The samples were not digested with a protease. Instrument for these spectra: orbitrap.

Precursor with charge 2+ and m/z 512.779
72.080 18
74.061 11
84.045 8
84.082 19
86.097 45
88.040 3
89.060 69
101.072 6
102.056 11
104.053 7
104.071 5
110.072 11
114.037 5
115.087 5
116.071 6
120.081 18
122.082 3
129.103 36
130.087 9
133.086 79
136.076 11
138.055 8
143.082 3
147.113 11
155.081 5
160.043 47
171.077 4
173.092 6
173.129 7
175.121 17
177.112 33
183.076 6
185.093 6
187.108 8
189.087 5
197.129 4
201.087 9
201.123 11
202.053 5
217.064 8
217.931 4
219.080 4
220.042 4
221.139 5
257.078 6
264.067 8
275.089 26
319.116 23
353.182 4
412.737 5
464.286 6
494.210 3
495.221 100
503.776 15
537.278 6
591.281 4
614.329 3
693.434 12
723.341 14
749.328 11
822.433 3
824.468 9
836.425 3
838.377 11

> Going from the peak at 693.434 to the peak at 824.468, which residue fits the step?
The match is methionine (M): gap 131.034, residue mass 131.040.

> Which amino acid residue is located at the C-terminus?
K = lysine.

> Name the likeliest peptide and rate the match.
- EAMTKLGFK | strong, 95%

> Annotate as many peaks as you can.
{"147.113": "y1", "464.286": "y4", "693.434": "y6", "824.468": "y7", "412.737": "y7++", "201.087": "b2", "129.103": "y1-H2O", "130.087": "y1-NH3", "183.076": "b2-H2O", "102.056": "a1", "173.092": "a2", "503.776": "precursor-H2O++", "74.061": "imm. T", "84.045": "imm. E-H2O", "84.082": "imm. K-NH3", "86.097": "imm. L/I", "104.053": "imm. M", "120.081": "imm. F"}